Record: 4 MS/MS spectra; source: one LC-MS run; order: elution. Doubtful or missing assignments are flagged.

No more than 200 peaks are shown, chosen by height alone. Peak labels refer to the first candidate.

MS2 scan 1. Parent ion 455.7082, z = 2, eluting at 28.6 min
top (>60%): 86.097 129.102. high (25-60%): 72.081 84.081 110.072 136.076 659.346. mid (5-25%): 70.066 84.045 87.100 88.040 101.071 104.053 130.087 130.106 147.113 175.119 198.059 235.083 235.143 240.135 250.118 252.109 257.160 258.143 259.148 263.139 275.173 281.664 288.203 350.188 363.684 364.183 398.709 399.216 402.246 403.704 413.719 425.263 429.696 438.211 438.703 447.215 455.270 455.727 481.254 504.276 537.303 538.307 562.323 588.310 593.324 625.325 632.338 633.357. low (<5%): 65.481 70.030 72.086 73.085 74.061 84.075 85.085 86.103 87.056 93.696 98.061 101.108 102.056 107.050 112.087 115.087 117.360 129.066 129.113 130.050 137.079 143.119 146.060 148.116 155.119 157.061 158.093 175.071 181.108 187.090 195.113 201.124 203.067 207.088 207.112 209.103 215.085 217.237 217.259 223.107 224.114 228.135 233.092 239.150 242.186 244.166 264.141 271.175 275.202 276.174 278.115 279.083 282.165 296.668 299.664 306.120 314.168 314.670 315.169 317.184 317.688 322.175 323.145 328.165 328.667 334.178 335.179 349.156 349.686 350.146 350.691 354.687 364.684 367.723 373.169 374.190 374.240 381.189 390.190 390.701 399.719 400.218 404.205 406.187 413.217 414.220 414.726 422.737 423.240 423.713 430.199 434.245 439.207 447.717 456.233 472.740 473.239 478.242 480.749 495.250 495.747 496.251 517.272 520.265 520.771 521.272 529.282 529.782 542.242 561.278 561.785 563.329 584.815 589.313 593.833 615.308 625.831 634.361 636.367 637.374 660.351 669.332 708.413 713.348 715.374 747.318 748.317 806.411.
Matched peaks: y1 = 175.119, y2 = 288.203, y4 = 504.276, y5 = 632.338, b2 = 279.083, y1-NH3 = 158.093, y2-NH3 = 271.175, y5-NH3 = 615.308, b2-CH4SO = 215.085, parent-CH4SO^2 = 423.713, Imm-E-H2O = 84.045, Imm-L/I = 86.097, Imm-Q = 101.071, Imm-E = 102.056, Imm-M = 104.053, Imm-R-NH3 = 112.087, Imm-R = 129.113, Imm-L/I iso1 = 87.100
Assignment: M(+15.99)MQSEIR (70%) / MM(+15.99)QSEIR (20%)

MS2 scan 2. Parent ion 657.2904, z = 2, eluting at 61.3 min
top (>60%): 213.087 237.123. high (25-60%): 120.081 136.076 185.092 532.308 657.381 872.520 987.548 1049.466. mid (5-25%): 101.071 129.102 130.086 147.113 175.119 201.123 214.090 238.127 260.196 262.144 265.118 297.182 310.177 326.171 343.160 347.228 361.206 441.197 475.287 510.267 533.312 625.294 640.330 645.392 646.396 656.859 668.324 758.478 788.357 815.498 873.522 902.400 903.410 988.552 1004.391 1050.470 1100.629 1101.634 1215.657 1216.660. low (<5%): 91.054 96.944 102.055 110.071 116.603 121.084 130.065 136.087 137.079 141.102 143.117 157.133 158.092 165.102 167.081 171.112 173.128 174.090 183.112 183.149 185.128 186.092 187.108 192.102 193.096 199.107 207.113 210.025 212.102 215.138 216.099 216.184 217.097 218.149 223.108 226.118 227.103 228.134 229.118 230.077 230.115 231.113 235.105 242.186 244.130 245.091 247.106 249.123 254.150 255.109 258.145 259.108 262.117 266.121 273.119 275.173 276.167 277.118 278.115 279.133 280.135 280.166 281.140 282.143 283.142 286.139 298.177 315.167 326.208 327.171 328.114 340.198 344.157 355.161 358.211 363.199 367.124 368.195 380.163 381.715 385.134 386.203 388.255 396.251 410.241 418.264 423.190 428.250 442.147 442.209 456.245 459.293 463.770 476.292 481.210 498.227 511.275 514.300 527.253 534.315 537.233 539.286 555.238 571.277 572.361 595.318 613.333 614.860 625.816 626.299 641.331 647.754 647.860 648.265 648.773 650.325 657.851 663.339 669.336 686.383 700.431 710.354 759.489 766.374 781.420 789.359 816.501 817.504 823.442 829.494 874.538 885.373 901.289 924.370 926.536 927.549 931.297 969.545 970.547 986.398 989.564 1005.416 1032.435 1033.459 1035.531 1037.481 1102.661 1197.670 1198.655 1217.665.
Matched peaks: y1 = 175.119, y2 = 276.167, y3 = 363.199, y4 = 510.267, y5 = 625.294, y6 = 788.357, y7 = 902.400, y8 = 1049.466, b2 = 265.118, y1-NH3 = 158.092, y7-NH3 = 885.373, y8-NH3 = 1032.435, b2-H2O = 247.106, a2 = 237.123, Imm-F = 120.081, Imm-Y = 136.076, Imm-F iso1 = 121.084, Imm-Y iso1 = 137.079, a2 iso1 = 238.127, b2 iso1 = 266.121, y4 iso1 = 511.275, y5 iso1 = 626.299, y6 iso1 = 789.359, y7 iso1 = 903.410, y8 iso1 = 1050.470
Assignment: TYFNYDFSTR (99%)

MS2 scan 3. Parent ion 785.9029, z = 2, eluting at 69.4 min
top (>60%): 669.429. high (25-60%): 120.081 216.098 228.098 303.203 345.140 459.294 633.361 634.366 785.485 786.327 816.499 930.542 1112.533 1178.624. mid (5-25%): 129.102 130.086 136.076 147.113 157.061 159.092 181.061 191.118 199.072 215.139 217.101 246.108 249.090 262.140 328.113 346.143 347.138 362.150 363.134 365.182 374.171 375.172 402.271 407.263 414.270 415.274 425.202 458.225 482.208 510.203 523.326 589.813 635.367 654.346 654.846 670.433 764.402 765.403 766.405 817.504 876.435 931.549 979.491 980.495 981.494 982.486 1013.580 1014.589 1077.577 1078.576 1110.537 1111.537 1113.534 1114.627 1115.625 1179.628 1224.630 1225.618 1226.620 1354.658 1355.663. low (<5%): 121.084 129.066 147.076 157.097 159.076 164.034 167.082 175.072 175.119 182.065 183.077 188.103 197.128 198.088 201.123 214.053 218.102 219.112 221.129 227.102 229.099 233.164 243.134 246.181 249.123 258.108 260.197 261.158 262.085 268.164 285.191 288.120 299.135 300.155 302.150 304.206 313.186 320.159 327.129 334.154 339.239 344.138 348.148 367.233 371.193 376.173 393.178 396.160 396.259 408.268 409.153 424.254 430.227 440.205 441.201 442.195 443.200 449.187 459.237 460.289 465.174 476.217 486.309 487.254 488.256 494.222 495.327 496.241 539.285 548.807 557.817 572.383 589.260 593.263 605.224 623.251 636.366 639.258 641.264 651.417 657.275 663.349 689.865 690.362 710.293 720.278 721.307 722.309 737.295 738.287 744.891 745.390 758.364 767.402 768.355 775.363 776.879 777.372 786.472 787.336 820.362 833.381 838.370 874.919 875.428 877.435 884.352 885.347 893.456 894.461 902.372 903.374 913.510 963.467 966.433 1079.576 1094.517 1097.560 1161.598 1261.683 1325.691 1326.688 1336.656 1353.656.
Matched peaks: y1 = 147.113, y2 = 246.181, y3 = 303.203, y4 = 402.271, y5 = 459.294, y7 = 669.429, y8 = 816.499, y9 = 930.542, y10 = 1077.577, y11 = 1178.624, y11^2 = 589.813, y12 = 1325.691, y12^2 = 663.349, b2 = 175.072, b3 = 246.108, b4 = 393.178, b5 = 494.222, b6 = 641.264, b8 = 902.372, y1-H2O = 129.102, y1-NH3 = 130.086, y3-H2O = 285.191, y9-NH3 = 913.510, y10-CH4SO = 1013.580, y11-CH4SO = 1114.627, y11-NH3 = 1161.598, y11-CH4SO^2 = 557.817, y12-H2O^2 = 654.346, y13-H2O^2 = 689.865, b2-H2O = 157.061, b3-H2O = 228.098, b5-H2O = 476.217, b6-H2O = 623.251, b7-H2O = 737.295, b8-CH4SO = 838.370, a2 = 147.076, a4 = 365.182, GV internal = 157.097, SA internal = 159.076, AF-CO internal = 191.118, AF internal = 219.112, FT-CO internal = 221.129, TM(+15.99) internal = 249.090, FT internal = 249.123, M(+15.99)N internal = 262.085, PLG internal = 268.164, AFT-H2O internal = 302.150, GVGV internal = 313.186, AFT internal = 320.159, TM(+15.99)N internal = 363.134, PLGV internal = 367.233, FTM(+15.99) internal = 396.160, M(+15.99)NF internal = 409.153, PLGVG internal = 424.254, FTM(+15.99)N internal = 510.203, PLGVGV internal = 523.326, Imm-F = 120.081, Imm-F iso1 = 121.084, b3-H2O iso1 = 229.099, y3 iso1 = 304.206, y12-H2O^2 iso1 = 654.846, y7 iso1 = 670.433, y13-H2O^2 iso1 = 690.362, y8 iso1 = 817.504, b8 iso1 = 903.374, y9 iso1 = 931.549, y10-CH4SO iso1 = 1014.589, y10 iso1 = 1078.576, y10 iso2 = 1079.576, y11-CH4SO iso1 = 1115.625, y11 iso1 = 1179.628, y12 iso1 = 1326.688
Assignment: SSAFTM(+15.99)NFPLGVGVK (99%)

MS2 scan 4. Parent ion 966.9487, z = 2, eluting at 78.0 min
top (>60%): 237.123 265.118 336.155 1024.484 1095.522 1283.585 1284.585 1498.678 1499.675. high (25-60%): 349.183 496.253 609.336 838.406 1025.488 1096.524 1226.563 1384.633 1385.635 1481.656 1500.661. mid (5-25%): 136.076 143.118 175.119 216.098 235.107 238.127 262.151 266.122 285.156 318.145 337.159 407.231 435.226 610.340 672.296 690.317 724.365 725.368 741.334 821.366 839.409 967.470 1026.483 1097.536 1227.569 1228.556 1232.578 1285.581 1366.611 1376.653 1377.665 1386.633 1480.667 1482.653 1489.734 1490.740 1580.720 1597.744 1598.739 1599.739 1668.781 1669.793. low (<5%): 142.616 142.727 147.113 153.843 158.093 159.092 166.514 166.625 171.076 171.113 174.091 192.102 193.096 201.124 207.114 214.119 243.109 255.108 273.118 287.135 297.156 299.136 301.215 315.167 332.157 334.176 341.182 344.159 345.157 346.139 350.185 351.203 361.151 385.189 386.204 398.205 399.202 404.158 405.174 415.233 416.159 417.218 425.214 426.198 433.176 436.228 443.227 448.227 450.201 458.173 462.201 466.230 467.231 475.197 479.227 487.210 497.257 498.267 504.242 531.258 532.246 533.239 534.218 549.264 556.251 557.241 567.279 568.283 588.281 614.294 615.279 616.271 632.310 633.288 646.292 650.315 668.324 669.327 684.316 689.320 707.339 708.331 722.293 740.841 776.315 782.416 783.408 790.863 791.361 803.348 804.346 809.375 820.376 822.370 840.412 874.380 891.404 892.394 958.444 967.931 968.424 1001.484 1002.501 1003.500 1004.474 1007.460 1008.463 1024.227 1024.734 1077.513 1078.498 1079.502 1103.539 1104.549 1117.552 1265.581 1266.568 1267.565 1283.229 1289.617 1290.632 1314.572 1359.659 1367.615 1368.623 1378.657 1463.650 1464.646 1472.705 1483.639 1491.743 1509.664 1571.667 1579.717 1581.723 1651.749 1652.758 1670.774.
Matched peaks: y1 = 175.119, y2 = 262.151, y3 = 349.183, y4 = 496.253, y5 = 609.336, y6 = 724.365, y7 = 838.406, y8 = 1024.484, y9 = 1095.522, y10 = 1226.563, y11 = 1283.585, y12 = 1384.633, y13 = 1498.678, y14 = 1597.744, y15 = 1668.781, b2 = 265.118, b3 = 336.155, b4 = 435.226, b5 = 549.264, b6 = 650.315, b7 = 707.339, y1-NH3 = 158.093, y3-NH3 = 332.157, y4-NH3 = 479.227, y8-NH3 = 1007.460, y9-H2O = 1077.513, y9-NH3 = 1078.498, y11-H2O = 1265.581, y11-NH3 = 1266.568, y12-H2O = 1366.611, y13-H2O = 1480.667, y13-NH3 = 1481.656, y13-H2O^2 = 740.841, y13-NH3^2 = 741.334, y14-NH3 = 1580.720, y14-NH3^2 = 790.863, y15-NH3 = 1651.749, b3-H2O = 318.145, b4-H2O = 417.218, b5-H2O = 531.258, b5-NH3 = 532.246, b6-H2O = 632.310, b6-NH3 = 633.288, b7-H2O = 689.320, b9-H2O = 891.404, b9-NH3 = 892.394, a2 = 237.123, a4 = 407.231, parent-NH3^2 = 958.444, AV-CO internal = 143.118, AV internal = 171.113, YA-CO internal = 207.114, VN internal = 214.119, NT internal = 216.098, YA internal = 235.107, NTG-H2O internal = 255.108, NTG internal = 273.118, AVN internal = 285.156, VNT-H2O internal = 297.156, VNT internal = 315.167, YAV internal = 334.176, AVNT internal = 386.204, NTGM internal = 404.158, WND internal = 416.159, Imm-Y = 136.076, Imm-W = 159.092, a2 iso1 = 238.127, b2 iso1 = 266.122, b3 iso1 = 337.159, y3 iso1 = 350.185, b4 iso1 = 436.228, y4 iso1 = 497.257, y5 iso1 = 610.340, y6 iso1 = 725.368, y14-NH3^2 iso1 = 791.361, y7 iso1 = 839.409, y7 iso2 = 840.412, y8-NH3 iso1 = 1008.463, y8 iso1 = 1025.488, y8 iso2 = 1026.483, y9-NH3 iso1 = 1079.502, y9 iso1 = 1096.524, y9 iso2 = 1097.536, y10 iso1 = 1227.569, y11-NH3 iso1 = 1267.565, y11 iso1 = 1284.585, y11 iso2 = 1285.581, y12-H2O iso1 = 1367.615, y12-H2O iso2 = 1368.623, y12 iso1 = 1385.635, y12 iso2 = 1386.633, y13-NH3 iso1 = 1482.653, y13 iso1 = 1499.675, y14-NH3 iso1 = 1581.723, y14 iso1 = 1598.739, y14 iso2 = 1599.739, y15-NH3 iso1 = 1652.758, y15 iso1 = 1669.793
Assignment: TYAVNTGMAWNDLFSSR (99%)
Looks chimeric with: TGQGVISWTGYLTTDGFK (2+), giving y1 = 147.113, b3 = 287.135, b4 = 344.159, y3 = 351.203, b5 = 443.227, y4 = 466.230, y5 = 567.279, y6 = 668.324

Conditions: The sample is from Segatella baroniae B14. Recorded for this sample: strain: B14; material: cells; medium: M2-B. The proteins were cleaved with trypsin. Instrument used: Q Exactive HF. Fragmentation used: HCD.